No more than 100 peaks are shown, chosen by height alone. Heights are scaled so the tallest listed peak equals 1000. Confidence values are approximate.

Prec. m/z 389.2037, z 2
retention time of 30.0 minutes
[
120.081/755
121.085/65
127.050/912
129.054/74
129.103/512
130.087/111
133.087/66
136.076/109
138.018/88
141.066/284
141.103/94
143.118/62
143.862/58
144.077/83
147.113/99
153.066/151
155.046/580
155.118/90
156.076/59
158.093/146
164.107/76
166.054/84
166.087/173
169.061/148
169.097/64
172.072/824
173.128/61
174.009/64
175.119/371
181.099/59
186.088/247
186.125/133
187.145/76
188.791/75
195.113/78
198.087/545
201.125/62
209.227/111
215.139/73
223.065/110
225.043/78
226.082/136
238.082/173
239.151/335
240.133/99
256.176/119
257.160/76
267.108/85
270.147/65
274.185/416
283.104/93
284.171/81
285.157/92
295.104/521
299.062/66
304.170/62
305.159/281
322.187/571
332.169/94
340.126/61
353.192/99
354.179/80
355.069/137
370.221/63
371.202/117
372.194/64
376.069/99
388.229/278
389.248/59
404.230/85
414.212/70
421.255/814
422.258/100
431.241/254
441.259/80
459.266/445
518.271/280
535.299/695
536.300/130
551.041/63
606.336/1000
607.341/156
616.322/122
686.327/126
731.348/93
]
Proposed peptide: GNANVRF - 99%
PTMs: none; Molecular formula: C33H52N12O10; Calculated mass: 776.3929 Da; Precursor error: -0.1 ppm; Explained intensity: 42%; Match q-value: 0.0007; Termini: one end was not made by the enzyme; Residues the ladder does not order: G1-N2
Explained peaks:
120.08: imm. F
121.09: imm. F isotope
144.08: a2
155.05: b2-NH3
166.09: y1
172.07: b2
226.08: b3-NH3
285.16: int ANV
305.16: y2-NH3
322.19: y2
340.13: b4-NH3
370.22: int NVR
404.23: y3-NH3
421.26: y3
422.26: y3 isotope
441.26: int ANVR
518.27: y4-NH3
535.30: y4
536.30: y4 isotope
606.34: y5
607.34: y5 isotope

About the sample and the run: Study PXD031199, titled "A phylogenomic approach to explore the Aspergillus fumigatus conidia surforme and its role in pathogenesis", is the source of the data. Sample conditions: material: conidial surface peptides (trypsin shaving); medium: potato dextrose agar. Cleavage enzyme: trypsin. Spectrometer: Q Exactive HF.